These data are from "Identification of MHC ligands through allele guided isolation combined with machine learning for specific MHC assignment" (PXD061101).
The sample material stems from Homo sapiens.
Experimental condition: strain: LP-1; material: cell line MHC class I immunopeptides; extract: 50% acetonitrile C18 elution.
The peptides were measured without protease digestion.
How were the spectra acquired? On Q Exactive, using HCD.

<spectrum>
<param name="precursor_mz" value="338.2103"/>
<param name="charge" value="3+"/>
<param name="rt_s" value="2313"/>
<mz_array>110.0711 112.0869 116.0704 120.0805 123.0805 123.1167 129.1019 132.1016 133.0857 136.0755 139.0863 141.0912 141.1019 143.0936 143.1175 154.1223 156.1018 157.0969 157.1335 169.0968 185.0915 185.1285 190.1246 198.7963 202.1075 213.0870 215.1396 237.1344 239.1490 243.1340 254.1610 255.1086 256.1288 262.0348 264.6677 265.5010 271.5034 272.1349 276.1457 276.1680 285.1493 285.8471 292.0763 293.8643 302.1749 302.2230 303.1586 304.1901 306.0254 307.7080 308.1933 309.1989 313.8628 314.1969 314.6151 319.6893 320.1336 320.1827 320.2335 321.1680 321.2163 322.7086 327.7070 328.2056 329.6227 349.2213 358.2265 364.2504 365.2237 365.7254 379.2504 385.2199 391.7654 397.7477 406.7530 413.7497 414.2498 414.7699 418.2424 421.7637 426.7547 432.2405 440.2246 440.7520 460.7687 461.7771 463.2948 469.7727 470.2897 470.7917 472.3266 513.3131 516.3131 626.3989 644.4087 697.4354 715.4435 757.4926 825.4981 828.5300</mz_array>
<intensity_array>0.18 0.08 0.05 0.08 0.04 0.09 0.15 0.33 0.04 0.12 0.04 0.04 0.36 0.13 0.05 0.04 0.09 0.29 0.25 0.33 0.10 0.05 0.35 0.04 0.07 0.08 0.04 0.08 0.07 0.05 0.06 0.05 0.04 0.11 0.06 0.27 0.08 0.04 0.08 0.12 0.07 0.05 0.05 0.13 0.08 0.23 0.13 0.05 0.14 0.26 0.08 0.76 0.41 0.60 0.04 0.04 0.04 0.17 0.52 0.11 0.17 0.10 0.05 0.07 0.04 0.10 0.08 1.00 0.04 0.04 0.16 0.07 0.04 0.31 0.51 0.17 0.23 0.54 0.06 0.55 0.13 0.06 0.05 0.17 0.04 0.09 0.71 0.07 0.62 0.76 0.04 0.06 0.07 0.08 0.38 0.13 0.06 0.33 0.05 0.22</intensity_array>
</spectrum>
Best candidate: SPALKRLDL
Probability: 99%
Molecular formula: C45H81N13O13
Theoretical neutral mass: 1011.6077 Da
Precursor mass error: +1.4 ppm
Matched intensity: 29%
Bonds covered: 6 of 8
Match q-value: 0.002
Protein: Conserved oligomeric Golgi complex subunit 1 (COG1, Q8WTW3)
Protein positions: 7-15
What each peak is:
m/z 112.09: Imm-R-NH3
m/z 132.10: y1
m/z 157.10: a2
m/z 185.09: b2
m/z 256.13: b3
m/z 309.20: y8+++
m/z 314.20: y5-NH3++
m/z 322.71: y5++
m/z 379.25: y6++
m/z 385.22: int(RLD)
m/z 414.77: y7++
m/z 463.29: y8++
m/z 513.31: int(KRLD)
m/z 516.31: y4
m/z 626.40: y5-H2O
m/z 644.41: y5
m/z 757.49: y6
m/z 828.53: y7